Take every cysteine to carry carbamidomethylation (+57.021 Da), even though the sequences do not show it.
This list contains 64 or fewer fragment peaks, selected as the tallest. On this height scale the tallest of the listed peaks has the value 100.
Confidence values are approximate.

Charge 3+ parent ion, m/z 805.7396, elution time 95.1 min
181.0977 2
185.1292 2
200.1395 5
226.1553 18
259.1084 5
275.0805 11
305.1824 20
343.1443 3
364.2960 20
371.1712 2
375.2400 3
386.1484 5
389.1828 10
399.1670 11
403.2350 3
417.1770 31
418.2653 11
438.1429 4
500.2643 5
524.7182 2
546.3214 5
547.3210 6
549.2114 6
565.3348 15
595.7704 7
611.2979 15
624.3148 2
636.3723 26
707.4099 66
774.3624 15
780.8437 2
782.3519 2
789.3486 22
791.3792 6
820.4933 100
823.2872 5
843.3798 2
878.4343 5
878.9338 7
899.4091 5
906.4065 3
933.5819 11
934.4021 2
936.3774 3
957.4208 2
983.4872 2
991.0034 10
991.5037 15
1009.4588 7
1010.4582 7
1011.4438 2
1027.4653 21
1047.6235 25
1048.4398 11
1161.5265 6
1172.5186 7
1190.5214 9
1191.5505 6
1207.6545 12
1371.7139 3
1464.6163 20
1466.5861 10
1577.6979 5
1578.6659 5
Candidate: QFGTPKPCQYCNIIAAFIGTK selected as M+1, 85% / Q(+0.98)FGTPKPCQYCNIIAAFIGTK, 5%
Theoretical neutral mass: 2413.1923 Da; Share of listed intensity explained: 77%; Observed mass: 2414.197 Da (M+1 peak); Order taken from the database: Q1-T4, P5-K6, P7-Y10, G19-K21
Fragment ions, taking the likeliest candidate:
185.13 IA internal
226.16 PK internal
259.11 b2-17
275.08 CN internal
305.18 y3
386.15 PCQ internal
403.24 IAAF internal
417.18 b4-17
418.27 y4
438.14 YCN internal
547.32 y5-18
549.21 PCQY internal
565.33 y5
595.77 b10-17^2
611.30 PKPCQ internal
636.37 y6
707.41 y7
774.36 PKPCQY internal
789.35 b13-17^2
820.49 y8
823.29 PCQYCN internal
878.43 y15^2
878.93 y15^2 isotope
899.41 b8-17
933.58 y9
991.00 y17^2
991.50 y17^2 isotope
1027.47 b9-17
1047.62 y10
1190.52 b10-17
1207.65 y11
1464.62 b12-17
1577.70 b13-17

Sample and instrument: The sample was obtained from Homo sapiens. Conditions of this sample: strain: U2OS; treatment: hydroxyurea; time: 2 h; extract: His10-SUMO-2 conjugate purification (denaturing). The protein sample was treated with trypsin for digestion. Method used for fragmentation: HCD.